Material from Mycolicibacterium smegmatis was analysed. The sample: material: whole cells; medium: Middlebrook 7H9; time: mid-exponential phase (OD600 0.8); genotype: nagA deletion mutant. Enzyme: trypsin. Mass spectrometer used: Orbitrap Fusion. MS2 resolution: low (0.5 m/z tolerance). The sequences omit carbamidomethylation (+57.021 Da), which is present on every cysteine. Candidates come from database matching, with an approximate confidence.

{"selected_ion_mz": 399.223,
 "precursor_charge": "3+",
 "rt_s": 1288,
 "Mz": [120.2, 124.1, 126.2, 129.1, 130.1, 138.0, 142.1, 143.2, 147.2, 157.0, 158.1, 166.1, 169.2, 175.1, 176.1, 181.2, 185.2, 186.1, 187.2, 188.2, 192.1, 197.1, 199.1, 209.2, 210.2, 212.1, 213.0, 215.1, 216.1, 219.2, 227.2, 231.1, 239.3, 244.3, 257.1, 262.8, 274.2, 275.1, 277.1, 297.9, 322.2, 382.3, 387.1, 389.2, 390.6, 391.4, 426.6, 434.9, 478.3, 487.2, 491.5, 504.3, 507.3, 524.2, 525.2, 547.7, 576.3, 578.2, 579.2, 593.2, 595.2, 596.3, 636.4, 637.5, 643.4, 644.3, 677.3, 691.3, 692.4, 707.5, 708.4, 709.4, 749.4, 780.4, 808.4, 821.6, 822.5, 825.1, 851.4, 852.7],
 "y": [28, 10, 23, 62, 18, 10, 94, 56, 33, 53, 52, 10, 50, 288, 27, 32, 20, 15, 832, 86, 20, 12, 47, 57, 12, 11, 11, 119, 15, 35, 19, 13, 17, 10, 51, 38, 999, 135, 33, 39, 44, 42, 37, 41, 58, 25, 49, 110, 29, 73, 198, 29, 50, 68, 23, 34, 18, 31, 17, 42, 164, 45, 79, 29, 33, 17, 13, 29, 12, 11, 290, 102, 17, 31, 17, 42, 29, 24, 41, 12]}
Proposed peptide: TLIAHRDDVR
Reliability: 99%
PTMs: none; Formula: C50H86N18O16; Matched intensity: 47%; Source protein: Protease 2 (MSMEG_5839, A0R4H9); Protein's organism: Mycolicibacterium smegmatis; Observed mass: 1194.647 Da; Residues the ladder does not order: T1-L2, A4-R6
Explained peaks: y1 (175.1); y2 (274.2); y3 (389.2); y4 (504.3); y7²⁺ (434.9); y8²⁺ (491.5); b2 (215.1); a2 (187.2)